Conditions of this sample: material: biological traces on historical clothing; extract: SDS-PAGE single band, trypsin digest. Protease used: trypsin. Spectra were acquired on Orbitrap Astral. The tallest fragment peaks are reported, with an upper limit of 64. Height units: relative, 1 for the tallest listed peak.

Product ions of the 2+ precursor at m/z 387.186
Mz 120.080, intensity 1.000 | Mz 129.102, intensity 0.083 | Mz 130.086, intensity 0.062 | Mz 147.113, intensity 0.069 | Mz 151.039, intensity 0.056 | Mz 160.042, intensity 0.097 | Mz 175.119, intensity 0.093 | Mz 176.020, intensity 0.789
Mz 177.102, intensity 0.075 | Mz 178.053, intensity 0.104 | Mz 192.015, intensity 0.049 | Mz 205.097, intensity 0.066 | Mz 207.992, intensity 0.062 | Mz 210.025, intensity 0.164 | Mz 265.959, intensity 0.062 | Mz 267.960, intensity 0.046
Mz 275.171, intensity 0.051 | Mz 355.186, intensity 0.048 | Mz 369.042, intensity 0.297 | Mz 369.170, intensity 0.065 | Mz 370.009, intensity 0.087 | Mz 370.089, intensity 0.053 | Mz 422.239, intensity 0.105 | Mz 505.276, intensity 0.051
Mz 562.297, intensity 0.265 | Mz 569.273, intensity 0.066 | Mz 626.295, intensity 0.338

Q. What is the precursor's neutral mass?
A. Neutral mass = 2 × (m/z − 1.00728) = 772.357 Da.

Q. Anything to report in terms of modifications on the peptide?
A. Yes. The peptide carries the following: oxidation on M3.

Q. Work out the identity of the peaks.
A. 120.080 = immonium F; 129.102 = y1-H2O; 130.086 = y1-NH3; 147.113 = y1; 177.102 = a2; 205.097 = b2; 275.171 = y3; 355.186 = parent-CH4SO++; 422.239 = y4; 505.276 = y5-CH4SO; 562.297 = y6-CH4SO; 569.273 = y5; 626.295 = y6

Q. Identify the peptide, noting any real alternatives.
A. FGM(ox)FGAK
Confidence: 99%

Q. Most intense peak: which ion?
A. m/z 120.080 is assigned as immonium F, that is, the immonium ion of phenylalanine.

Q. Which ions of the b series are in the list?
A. b2.

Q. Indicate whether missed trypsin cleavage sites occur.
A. The peptide contains none.